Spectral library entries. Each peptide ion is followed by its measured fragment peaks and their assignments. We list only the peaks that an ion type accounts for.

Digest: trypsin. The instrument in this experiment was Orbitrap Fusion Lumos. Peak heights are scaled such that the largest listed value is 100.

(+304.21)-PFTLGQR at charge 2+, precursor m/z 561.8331
* [175.12,73] [y1]
* [286.15,12] [y2-NH3]
* [305.21,34] [tag ion]
* [343.17,23] [y3-NH3]
* [360.20,17] [y3]
* [456.26,14] [y4-NH3]
* [473.28,30] [y4]
* [521.34,17] [a2]
* [549.33,52] [b2]
* [552.83,24] [prec-H2O²⁺]
* [574.33,22] [y5]
* [622.39,13] [a3]
* [632.37,31] [b3-H2O]
* [650.38,100] [b3]
* [721.40,17] [y6]
* [745.46,18] [b4-H2O]
* [763.47,48] [b4]
* [820.49,38] [b5]
Confidence: almost certain, 99%

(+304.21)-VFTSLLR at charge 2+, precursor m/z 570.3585
* [175.12,100] [y1]
* [271.18,27] [y2-NH3]
* [288.20,12] [y2]
* [305.21,15] [tag ion]
* [376.29,21] [a1]
* [384.26,9] [y3-NH3]
* [401.29,9] [y3]
* [404.28,52] [b1]
* [488.32,12] [y4]
* [551.35,25] [b2]
* [561.35,15] [prec-H2O²⁺]
* [589.37,14] [y5]
* [634.39,15] [b3-H2O]
* [652.40,32] [b3]
* [721.42,44] [b4-H2O]
* [736.43,42] [y6]
* [739.43,76] [b4]
* [824.52,15] [a5]
* [834.50,28] [b5-H2O]
* [852.51,49] [b5]
Confidence: almost certain, 99%

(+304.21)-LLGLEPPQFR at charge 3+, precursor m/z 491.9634
* [226.12,8] [internal-PQ]
* [274.15,12] [y4²⁺]
* [305.21,14] [tag ion]
* [322.19,9] [y2]
* [322.68,30] [y5²⁺]
* [390.30,21] [a1]
* [418.30,51] [b1]
* [531.38,19] [b2]
* [547.30,58] [y4]
* [588.40,95] [b3]
* [627.32,8] [y5-NH3]
* [644.35,100] [y5]
* [673.49,13] [a4]
* [701.49,35] [b4]
* [755.38,7] [y6-H2O]
* [773.40,5] [y6]
* [830.53,8] [b5]
Confidence: almost certain, 99%

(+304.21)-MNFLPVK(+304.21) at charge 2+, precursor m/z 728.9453
* [305.21,13] [tag ion]
* [408.26,5] [a1]
* [436.25,19] [b1]
* [451.32,34] [y1]
* [550.30,20] [b2]
* [550.39,3] [y2]
* [647.44,100] [y3]
* [669.37,22] [a3]
* [697.37,50] [b3]
* [720.43,6] [prec-NH3²⁺]
* [760.52,13] [y4]
* [782.45,15] [a4]
* [810.45,58] [b4]
* [907.59,4] [y5]
* [1006.57,6] [b6]
* [1021.64,5] [y6]
Confidence: almost certain, 99%

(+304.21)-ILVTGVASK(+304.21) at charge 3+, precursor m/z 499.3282
* [258.14,4] [internal-VTG]
* [269.68,4] [y2²⁺]
* [296.20,5] [y3-H2O²⁺]
* [305.22,7] [tag ion]
* [390.30,7] [a1]
* [418.30,47] [b1]
* [451.32,47] [y1]
* [520.34,3] [y2-H2O]
* [531.38,100] [b2]
* [538.35,81] [y2]
* [591.38,9] [y3-H2O]
* [602.46,4] [a3]
* [609.39,57] [y3]
* [630.45,43] [b3]
* [708.46,4] [y4]
* [713.49,5] [b4-H2O]
* [731.50,13] [b4]
* [765.48,5] [y5]
* [770.51,15] [b5-H2O]
* [788.52,69] [b5]
* [866.53,3] [y6]
* [887.59,4] [b6]
Confidence: almost certain, 99%